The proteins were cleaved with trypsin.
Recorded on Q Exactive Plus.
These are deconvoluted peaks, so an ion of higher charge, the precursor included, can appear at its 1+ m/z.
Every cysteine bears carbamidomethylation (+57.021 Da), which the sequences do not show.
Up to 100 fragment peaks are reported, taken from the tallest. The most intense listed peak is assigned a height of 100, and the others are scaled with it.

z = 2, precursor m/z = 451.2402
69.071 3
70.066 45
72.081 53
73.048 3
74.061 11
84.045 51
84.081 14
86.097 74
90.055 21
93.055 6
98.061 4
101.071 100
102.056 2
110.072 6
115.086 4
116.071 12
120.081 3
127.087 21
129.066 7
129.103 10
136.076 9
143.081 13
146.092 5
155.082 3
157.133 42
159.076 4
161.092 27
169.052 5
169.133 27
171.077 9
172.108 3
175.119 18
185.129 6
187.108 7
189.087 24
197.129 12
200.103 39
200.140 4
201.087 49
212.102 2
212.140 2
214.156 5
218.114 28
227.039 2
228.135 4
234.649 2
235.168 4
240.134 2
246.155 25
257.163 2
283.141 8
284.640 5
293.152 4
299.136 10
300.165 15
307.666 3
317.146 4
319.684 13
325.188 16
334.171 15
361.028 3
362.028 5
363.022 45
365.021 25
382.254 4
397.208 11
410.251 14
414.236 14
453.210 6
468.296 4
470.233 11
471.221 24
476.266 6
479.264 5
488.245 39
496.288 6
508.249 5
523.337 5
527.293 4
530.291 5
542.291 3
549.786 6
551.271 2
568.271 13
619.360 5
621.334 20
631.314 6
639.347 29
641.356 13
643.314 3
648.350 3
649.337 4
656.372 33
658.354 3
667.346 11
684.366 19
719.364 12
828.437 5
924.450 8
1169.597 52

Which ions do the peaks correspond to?
immonium P: 70.066
immonium V: 72.081
immonium T: 74.061
immonium Q-NH3: 84.045
y(1)+: 90.055
immonium Q: 101.071
a(2)+: 161.092
b(2)-H2O+: 171.077
b(2)+: 189.087
y(2)-H2O+: 200.103
y(2)-NH3+: 201.087
y(2)+: 218.114
b(5)-NH3++: 284.640
b(5)++: 293.152
b(3)-H2O+: 299.136
b(3)+: 317.146
internal PVQ: 325.188
b(6)-NH3++: 334.171
y(4)-NH3+: 397.208
y(4)+: 414.236
b(4)-H2O+: 470.233
b(4)-NH3+: 471.221
b(4)+: 488.245
internal QK(carb)PV: 496.288
b(5)-NH3+: 568.271
a(6)+: 656.372
b(6)-NH3+: 667.346
b(6)+: 684.366

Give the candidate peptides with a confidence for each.
STQK(carb)PVQA (strong)